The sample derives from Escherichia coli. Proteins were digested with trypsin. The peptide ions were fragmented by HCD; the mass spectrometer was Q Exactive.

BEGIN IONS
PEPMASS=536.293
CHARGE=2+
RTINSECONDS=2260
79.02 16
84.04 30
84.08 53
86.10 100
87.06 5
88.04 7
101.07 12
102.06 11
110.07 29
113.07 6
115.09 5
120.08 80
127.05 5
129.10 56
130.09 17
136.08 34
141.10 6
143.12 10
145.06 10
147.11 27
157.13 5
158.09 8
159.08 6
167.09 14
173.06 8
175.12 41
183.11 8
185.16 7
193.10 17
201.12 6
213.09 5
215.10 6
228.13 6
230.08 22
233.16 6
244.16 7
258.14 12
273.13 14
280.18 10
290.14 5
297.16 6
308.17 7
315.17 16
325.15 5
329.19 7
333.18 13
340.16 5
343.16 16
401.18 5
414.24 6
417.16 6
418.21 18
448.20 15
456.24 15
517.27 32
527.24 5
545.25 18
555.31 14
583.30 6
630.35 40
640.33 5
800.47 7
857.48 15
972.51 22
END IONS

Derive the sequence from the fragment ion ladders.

Precursor m/z 536.293 at 2+ works out to 1070.571 Da neutral mass.

y ladder from the C-terminus, baseline water + proton = 19.018:
y1 175.12: +156.10 = R
y2 290.14: +115.02 = D
y3 418.21: +128.07 = Q
y4 517.27: +99.06 = V
y5 630.35: +113.08 = L/I
y7 800.47: +170.12 = perhaps A + V, or G + L/I (order unknown)
y8 857.48: +57.01 = G
y9 972.51: +115.03 = a mass that would fit D
Gap between the last y ion and the whole peptide (MH+): 99.07 = V

The b ions, taken from the N-terminus, build up from a proton (1.007):
b2 215.10: +214.09 = perhaps D + V (order unknown)
b(n) 555.31: +340.21 = a gap of unknown composition

Reading, N- to C-terminus: V{115.03}G{170.12}LVQDR (unresolved stretches are given as masses). Mass does not tell L from I, so L stands for either.

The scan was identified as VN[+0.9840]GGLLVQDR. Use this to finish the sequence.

115.03: N[+0.9840], 115.027 by calculation
170.12: GL, 170.106 by calculation
Peptide mass: 1070.572 Da (calculated).

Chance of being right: 0.99
Annotation: 86.10 is imm. L/I | 175.12 is y1 | 630.35 is y5 | 517.27 is y4 | 84.04 is imm. Q-NH3 | 972.51 is y9 | 230.08 is int(N[+0.9840]GG) | 418.21 is y3 | 343.16 is int(VQD) | 456.24 is int(LVQD) | 857.48 is y8 | 555.31 is b6 | 101.07 is imm. Q | 158.09 is y1-NH3 | 800.47 is y7 | 88.04 is imm. D | 215.10 is b2 | 228.13 is int(GGL) | 401.18 is y3-NH3 | 290.14 is y2